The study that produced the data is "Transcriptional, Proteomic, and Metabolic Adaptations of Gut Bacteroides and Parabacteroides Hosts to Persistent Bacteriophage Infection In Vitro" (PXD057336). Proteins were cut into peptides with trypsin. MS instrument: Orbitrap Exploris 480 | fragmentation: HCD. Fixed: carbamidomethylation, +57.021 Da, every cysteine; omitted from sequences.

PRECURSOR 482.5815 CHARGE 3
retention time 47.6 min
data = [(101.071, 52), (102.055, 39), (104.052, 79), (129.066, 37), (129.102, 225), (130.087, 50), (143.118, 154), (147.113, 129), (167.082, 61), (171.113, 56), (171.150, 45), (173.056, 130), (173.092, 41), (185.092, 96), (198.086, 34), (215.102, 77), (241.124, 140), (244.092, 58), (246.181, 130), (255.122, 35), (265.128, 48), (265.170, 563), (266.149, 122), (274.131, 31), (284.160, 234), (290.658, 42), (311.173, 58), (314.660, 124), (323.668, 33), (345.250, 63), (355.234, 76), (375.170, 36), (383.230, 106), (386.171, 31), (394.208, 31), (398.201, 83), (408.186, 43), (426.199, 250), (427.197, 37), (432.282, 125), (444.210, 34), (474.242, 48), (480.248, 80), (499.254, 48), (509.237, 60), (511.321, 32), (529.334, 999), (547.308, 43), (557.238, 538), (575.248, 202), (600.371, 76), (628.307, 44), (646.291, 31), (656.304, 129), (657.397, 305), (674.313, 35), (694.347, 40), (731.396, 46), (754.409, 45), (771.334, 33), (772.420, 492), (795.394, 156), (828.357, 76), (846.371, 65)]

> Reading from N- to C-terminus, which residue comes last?
Residue: lysine (K).

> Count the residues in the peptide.
The peptide has 14 residues.

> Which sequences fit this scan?
1. EAKDMVDGAPSVVK | 0.99

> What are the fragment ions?
101.071: int(GA-CO) | 102.055: a1 | 104.052: imm. M | 129.066: int(GA) | 129.102: y1-H2O | 130.087: y1-NH3 | 147.113: y1 | 167.082: int(PS-H2O) | 173.056: int(DG) | 173.092: a2 | 185.092: int(PS) | 215.102: int(VD) | 244.092: int(DGA) | 246.181: y2 | 265.170: y5++ | 266.149: int(PSV-H2O) | 284.160: int(PSV) | 311.173: b3-H2O | 345.250: y3 | 375.170: int(KDM) | 383.230: int(PSVV) | 386.171: b7-H2O++ | 426.199: b4-H2O | 432.282: y4 | 444.210: b4 | 474.242: int(KDMV) | 511.321: y5-H2O | 529.334: y5 | 557.238: b5-H2O | 575.248: b5 | 600.371: y6 | 656.304: b6-H2O | 657.397: y7 | 674.313: b6 | 754.409: y8-H2O | 771.334: b7-H2O | 772.420: y8 | 828.357: b8-H2O | 846.371: b8

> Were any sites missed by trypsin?
1 (after K3).

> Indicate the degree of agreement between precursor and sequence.
Calculation gives m/z 482.5817, hence an error of -0.4 ppm.